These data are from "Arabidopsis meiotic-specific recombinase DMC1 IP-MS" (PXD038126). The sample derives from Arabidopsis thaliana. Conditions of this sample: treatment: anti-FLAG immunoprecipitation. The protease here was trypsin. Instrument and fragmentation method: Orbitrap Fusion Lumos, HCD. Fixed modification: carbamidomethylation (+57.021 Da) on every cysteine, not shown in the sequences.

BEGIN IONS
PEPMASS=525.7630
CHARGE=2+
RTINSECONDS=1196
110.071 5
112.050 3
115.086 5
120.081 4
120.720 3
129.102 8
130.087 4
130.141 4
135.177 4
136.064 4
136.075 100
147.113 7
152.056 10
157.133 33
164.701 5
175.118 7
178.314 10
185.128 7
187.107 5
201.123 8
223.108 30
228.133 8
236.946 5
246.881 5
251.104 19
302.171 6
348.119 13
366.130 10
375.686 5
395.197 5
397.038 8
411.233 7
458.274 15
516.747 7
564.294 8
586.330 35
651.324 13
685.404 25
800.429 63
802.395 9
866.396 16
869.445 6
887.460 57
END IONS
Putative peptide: YSDVQRPVS, probability 99%
Modified residues: none; Calculated monoisotopic mass: 1049.5142 Da; Bond coverage: 6 of 8; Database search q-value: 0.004; Measured neutral mass: 1049.511 Da
Interpreted peaks: 302.171 is y3+, 458.274 is y4+, 586.330 is y5+, 685.404 is y6+, 800.429 is y7+, 887.460 is y8+, 251.104 is b2+, 366.130 is b3+, 187.107 is y2-H2O+, 869.445 is y8-H2O+, 348.119 is b3-H2O+, 223.108 is a2+, 228.133 is int. VQ, 136.075 is immonium Y